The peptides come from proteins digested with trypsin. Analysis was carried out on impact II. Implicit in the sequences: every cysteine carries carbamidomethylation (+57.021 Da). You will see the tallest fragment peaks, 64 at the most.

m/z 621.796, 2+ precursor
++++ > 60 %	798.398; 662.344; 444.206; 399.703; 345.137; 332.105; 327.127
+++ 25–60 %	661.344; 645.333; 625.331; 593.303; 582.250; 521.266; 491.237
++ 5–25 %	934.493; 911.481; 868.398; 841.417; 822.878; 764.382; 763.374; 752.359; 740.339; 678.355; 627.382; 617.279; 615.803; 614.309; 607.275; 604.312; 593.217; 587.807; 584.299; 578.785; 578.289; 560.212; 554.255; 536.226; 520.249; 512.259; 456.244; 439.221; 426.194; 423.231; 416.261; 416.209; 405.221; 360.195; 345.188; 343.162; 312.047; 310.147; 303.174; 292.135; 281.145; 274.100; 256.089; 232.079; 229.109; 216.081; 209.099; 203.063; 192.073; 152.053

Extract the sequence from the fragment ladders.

Since the precursor at m/z 621.796 has charge 2+, its neutral mass is 1241.577 Da.

y series, C-terminal end first, starting from the mass of water plus a proton (19.018):
y2 303.174: +284.156 = tentatively Q + R, order unknown
y3 360.195: +57.021 = G
y4 491.237: +131.042 = M
y5 604.312: +113.075 = L/I
y6 661.344: +57.032 = G
y7 798.398: +137.054 = H
y8 911.481: +113.083 = L/I
The whole peptide (MH+) lies 331.10 above the last y ion, matching a gap (residues unknown)

b ions read from the N-terminal end; the starting point is a proton (1.007):
b2 203.063: +202.056 = tentatively D + S, order unknown
b3 332.105: +129.042 = E
b5 582.250: +250.145 = tentatively H + L/I, order unknown
b7 752.359: +170.109 = tentatively A + V, or G + L/I, order unknown

Together the steps give <202.056>ELHGLMG<284.156>, with each open stretch written as its mass. Each L may be isoleucine.

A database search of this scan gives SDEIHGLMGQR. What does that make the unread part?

Gap 202.056 -> SD (202.059)
Gap 284.156 -> QR (284.160)
Total: 1241.582 Da calculated, 1241.577 Da from the precursor.

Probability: 99%
Labelled peaks: 303.174 y2 +QR; 360.195 y3 +G; 491.237 y4 +M; 604.312 y5 +L; 661.344 y6 +G; 798.398 y7 +H; 399.703 y7(2+); 911.481 y8 +I; 456.244 y8(2+); 578.289 y10(2+) +DE; 203.063 b2 +SD; 332.105 b3 +E; 582.250 b5 +IH; 752.359 b7 +GL; 512.259 y9-17(2+); 554.255 a5; 578.785 y10(2+) 13C